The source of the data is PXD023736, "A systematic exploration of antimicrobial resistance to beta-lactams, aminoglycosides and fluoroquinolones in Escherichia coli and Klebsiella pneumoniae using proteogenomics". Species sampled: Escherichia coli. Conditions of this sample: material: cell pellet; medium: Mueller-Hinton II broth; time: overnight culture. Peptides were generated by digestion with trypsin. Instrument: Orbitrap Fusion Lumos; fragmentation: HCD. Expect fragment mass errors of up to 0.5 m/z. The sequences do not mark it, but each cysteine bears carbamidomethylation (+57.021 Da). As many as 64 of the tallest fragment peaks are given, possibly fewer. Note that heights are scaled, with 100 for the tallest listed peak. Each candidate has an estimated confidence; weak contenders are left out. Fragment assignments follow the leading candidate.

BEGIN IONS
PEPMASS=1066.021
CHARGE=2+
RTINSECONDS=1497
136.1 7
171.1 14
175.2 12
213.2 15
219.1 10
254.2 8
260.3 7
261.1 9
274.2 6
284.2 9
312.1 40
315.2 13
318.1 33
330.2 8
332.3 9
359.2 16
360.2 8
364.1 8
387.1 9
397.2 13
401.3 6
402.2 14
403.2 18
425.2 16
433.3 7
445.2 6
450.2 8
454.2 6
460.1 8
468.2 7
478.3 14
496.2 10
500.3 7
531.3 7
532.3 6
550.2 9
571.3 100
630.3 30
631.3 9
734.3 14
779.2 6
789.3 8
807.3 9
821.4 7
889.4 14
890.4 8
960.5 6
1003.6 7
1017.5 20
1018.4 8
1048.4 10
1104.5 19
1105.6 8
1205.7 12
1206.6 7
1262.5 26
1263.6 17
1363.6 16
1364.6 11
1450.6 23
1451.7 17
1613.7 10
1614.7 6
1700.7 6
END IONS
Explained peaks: y1+ +R at 175.2; y2+ +V at 274.2; y3+ +K at 402.2; y4+ +E at 531.3; y5+ +V at 630.3; y8+ +GSD at 889.4; y9+ +A at 960.5; y10+ +G at 1017.5; y11+ +S at 1104.5; y12+ +T at 1205.7; y13+ +G at 1262.5; y14+ +T at 1363.6; y15+ +S at 1450.6; y16+ +Y at 1613.7; y16++ at 807.3; y17+ +S at 1700.7; b2+ +VA at 171.1; b3+ +M(+15.99) at 318.1; b5-H2O+ at 500.3; a4+ at 403.2; Imm-Y at 136.1; y5+ M+1 at 631.3; y8+ M+1 at 890.4; y10+ M+1 at 1018.4; y11+ M+1 at 1105.6; y12+ M+1 at 1206.6; y13+ M+1 at 1263.6; y14+ M+1 at 1364.6; y15+ M+1 at 1451.7; y16+ M+1 at 1614.7
Proposed peptides:
- VAM(+15.99)LSYSTGTSGAGSDVEKVR: confident, 99%
PTMs: oxidation on M3; Calculated monoisotopic mass: 2130.0263 Da; Backbone bonds with an ion: 17 of 20; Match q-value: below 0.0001; Source protein: Phosphate acetyltransferase (pta, P0A9M8)